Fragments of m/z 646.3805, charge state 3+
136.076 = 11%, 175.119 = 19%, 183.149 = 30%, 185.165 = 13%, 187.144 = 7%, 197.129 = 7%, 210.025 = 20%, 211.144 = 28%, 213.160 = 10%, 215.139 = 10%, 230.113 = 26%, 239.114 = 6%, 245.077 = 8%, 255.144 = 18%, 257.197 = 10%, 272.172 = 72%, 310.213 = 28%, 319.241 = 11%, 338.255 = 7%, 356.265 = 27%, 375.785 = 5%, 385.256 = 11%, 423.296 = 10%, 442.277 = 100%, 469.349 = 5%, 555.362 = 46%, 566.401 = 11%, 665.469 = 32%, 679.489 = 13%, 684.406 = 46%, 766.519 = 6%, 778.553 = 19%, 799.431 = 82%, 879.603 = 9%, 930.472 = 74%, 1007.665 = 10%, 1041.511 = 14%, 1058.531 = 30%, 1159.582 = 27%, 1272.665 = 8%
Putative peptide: KKVPIVLTQMDELGIPR (99%)
PTMs: none; Matched intensity: 92%; Cleavages seen: 14 of 16; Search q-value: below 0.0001; From protein: Pentacotripeptide-repeat region of PRORP domain-containing protein (LtaPh_2904451, A0A640KL19); Location: 337-353; Taxon: Leishmania tarentolae; Order not fixed by the main ion series: P4-I5
Peaks accounted for:
y_1	175.12
internal-PI-CO	183.15
internal-IV-CO	185.17
internal-LT-CO	187.14
internal-VP	197.13
internal-PI	211.14
internal-IV	213.16
internal-LT	215.14
internal-TQ	230.11
internal-DE	245.08
y_2-NH3	255.14
b_2	257.20
y_2	272.17
internal-VPI	310.21
b_3-H2O	338.26
b_3	356.27
y_3	385.26
internal-PIVL	423.30
y_4	442.28
y_5	555.36
b_5	566.40
b_6	665.47
y_6	684.41
b_7	778.55
y_7	799.43
b_8	879.60
y_8	930.47
b_9	1007.67
y_9-NH3	1041.51
y_9	1058.53
y_10	1159.58
y_11	1272.67

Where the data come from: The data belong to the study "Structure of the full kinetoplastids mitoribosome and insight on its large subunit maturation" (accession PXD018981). Species listed for the study: Leishmania tarentolae and Trypanosoma cruzi cruzi. Peptides were produced with trypsin as the protease. The measurements used Q Exactive as the mass spectrometer and HCD for fragmentation.